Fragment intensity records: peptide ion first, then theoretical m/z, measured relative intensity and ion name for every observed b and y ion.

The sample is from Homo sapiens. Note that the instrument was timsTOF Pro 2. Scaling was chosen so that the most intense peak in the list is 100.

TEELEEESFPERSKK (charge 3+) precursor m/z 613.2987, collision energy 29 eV
231.098=91 [b2]
360.140=39 [b3]
473.224=32 [b4]
489.772=52 [y8²⁺]
554.293=49 [y9²⁺]
602.267=22 [b5]
618.815=32 [y10²⁺]
683.336=94 [y11²⁺]
731.309=17 [b6]
739.878=65 [y12²⁺]
744.436=42 [y6]
804.399=100 [y13²⁺]
868.921=33 [y14²⁺]
947.384=18 [b8]
978.537=33 [y8]
1107.579=21 [y9]

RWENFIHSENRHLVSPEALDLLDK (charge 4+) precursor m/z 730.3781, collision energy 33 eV
262.140=56 [y2]
375.224=46 [y3]
423.716=71 [b6²⁺]
472.230=10 [b3]
488.308=33 [y4]
492.246=22 [b7²⁺]
507.279=100 [y9²⁺]
550.795=45 [y10²⁺]
586.273=43 [b4]
603.335=35 [y5]
716.419=64 [y6]
733.342=57 [b5]
735.355=71 [b11²⁺]
787.456=27 [y7]
803.885=76 [b12²⁺]
846.426=35 [b6]
860.427=48 [b13²⁺]
909.961=45 [b14²⁺]
953.477=55 [b15²⁺]
968.510=53 [y17²⁺]
983.485=37 [b7]
1002.003=44 [b16²⁺]
1013.551=16 [y9]
1037.040=53 [y18²⁺]
1100.583=57 [y10]
1216.099=28 [b20²⁺]

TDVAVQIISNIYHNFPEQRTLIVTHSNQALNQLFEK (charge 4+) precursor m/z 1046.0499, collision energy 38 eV
316.150=43 [b3]
387.187=61 [b4]
486.256=60 [b5]
614.314=100 [b6]
727.398=47 [b7]
840.483=30 [b8]
1035.518=73 [b18²⁺]
1233.659=91 [y21²⁺]
1428.723=51 [y12]

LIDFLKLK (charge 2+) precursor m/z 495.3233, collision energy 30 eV
342.202=27 [b3]
388.292=20 [y3]
489.271=27 [b4]
501.376=24 [y4]
602.355=11 [b5]
648.444=19 [y5]
730.450=6 [b6]
763.471=100 [y6]
843.534=23 [b7]
876.555=41 [y7]

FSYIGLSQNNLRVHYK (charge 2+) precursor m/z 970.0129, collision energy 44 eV
398.171=100 [b3]
447.235=58 [y3]
681.361=59 [b6]
929.532=35 [y7]
1043.574=29 [y8]
1171.633=51 [y9]
1258.665=52 [y10]
1393.722=54 [b12]
1428.771=76 [y12]

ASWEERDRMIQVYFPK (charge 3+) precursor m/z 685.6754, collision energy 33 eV
244.166=71 [y2]
391.234=34 [y3]
515.739=52 [b8²⁺]
554.297=31 [y4]
591.329=37 [y9²⁺]
637.801=30 [b10²⁺]
701.830=50 [b11²⁺]
726.893=23 [y11²⁺]
751.364=15 [b12²⁺]
781.424=41 [y6]
791.414=29 [y12²⁺]
832.896=37 [b13²⁺]
874.369=32 [b7]
894.508=17 [y7]
906.430=100 [b14²⁺]
1025.549=19 [y8]

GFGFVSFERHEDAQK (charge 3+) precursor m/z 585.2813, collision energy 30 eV
205.097=12 [b2]
262.119=7 [b3]
275.171=4 [y2]
346.208=14 [y3]
364.172=11 [y6²⁺]
409.187=11 [b4]
442.223=4 [y7²⁺]
461.235=9 [y4]
506.744=8 [y8²⁺]
508.255=3 [b5]
514.253=4 [b9²⁺]
580.278=12 [y9²⁺]
582.783=5 [b10²⁺]
590.278=3 [y5]
595.287=2 [b6]
623.794=28 [y10²⁺]
647.304=11 [b11²⁺]
673.328=50 [y11²⁺]
704.818=6 [b12²⁺]
727.337=4 [y6]
740.336=4 [b13²⁺]
742.356=2 [b7]
746.863=16 [y12²⁺]
775.373=100 [y13²⁺]
804.365=4 [b14²⁺]
848.908=3 [y14²⁺]
871.398=3 [b8]
883.438=3 [y7]
1012.481=5 [y8]
1027.500=1 [b9]
1159.549=3 [y9]
1246.581=1 [y10]
1345.650=2 [y11]

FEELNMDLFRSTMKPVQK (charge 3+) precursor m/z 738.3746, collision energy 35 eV
277.118=42 [b2]
406.161=100 [b3]
471.293=52 [y4]
519.245=20 [b4]
537.808=54 [y9²⁺]
599.388=21 [y5]
611.342=40 [y10²⁺]
633.288=18 [b5]
648.308=27 [b10²⁺]
667.884=23 [y11²⁺]
725.398=44 [y12²⁺]
730.428=14 [y6]
790.918=49 [y13²⁺]
831.476=9 [y7]
847.939=46 [y14²⁺]
879.355=8 [b7]
904.482=32 [y15²⁺]
918.508=12 [y8]
969.003=80 [y16²⁺]
969.976=40 [b16²⁺]
1033.524=42 [y17²⁺]
1034.005=15 [b17²⁺]
1139.508=5 [b9]

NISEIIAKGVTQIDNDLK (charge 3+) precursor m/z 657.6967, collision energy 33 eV
260.197=63 [y2]
444.209=73 [b4]
557.293=16 [b5]
615.838=15 [y11²⁺]
684.398=87 [b13²⁺]
707.899=80 [y13²⁺]
717.378=76 [y6]
828.962=71 [y15²⁺]
845.436=49 [y7]
872.478=100 [y16²⁺]
929.020=85 [y17²⁺]
1025.599=69 [b10]
1045.552=30 [y9]
1102.574=50 [y10]